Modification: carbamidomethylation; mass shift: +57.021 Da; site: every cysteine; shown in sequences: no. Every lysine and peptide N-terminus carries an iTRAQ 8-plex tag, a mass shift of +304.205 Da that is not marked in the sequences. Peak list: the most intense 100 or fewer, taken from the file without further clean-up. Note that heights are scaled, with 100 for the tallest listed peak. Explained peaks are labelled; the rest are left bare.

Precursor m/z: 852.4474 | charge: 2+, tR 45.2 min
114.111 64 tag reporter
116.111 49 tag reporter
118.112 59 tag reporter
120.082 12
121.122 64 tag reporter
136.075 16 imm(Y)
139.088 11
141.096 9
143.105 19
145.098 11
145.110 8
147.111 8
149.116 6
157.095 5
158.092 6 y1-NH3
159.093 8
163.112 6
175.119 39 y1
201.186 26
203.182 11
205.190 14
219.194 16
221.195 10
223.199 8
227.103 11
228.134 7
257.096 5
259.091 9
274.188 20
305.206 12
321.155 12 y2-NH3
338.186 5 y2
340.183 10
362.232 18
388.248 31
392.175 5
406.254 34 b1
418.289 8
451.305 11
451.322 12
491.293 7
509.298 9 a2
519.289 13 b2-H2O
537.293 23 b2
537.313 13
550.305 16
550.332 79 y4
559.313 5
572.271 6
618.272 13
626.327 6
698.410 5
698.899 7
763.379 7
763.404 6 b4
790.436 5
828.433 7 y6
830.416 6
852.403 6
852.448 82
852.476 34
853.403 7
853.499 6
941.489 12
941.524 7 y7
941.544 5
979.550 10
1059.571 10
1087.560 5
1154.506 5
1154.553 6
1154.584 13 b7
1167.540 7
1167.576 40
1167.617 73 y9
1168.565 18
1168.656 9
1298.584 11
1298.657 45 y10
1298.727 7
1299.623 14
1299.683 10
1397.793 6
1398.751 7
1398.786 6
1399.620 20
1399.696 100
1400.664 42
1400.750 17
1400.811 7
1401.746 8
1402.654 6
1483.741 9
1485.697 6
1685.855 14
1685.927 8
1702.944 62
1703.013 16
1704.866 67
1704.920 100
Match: TMPELYDLVYR
Confidence: 0.99
Could also be: none close
PTMs: only the fixed ones; Calculated mass: 1702.8907 Da; Mass error: -6.1 ppm; Backbone bonds with an ion: 7 of 10; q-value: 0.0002; Source protein: Alpha-L-fucosidase (FUCA1, A0ABI8ANH3); Protein positions: 206-216; Protein's organism: Felis catus; Observed mass: 1702.880 Da

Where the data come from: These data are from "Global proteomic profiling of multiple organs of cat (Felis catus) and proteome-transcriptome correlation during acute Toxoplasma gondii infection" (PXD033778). The sample was obtained from Felis catus. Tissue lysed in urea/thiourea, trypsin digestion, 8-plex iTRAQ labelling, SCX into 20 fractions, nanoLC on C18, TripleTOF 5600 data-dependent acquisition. Sample details: time: 7 days post-infection. Cleaved with trypsin. The peptides were measured on TripleTOF 5600.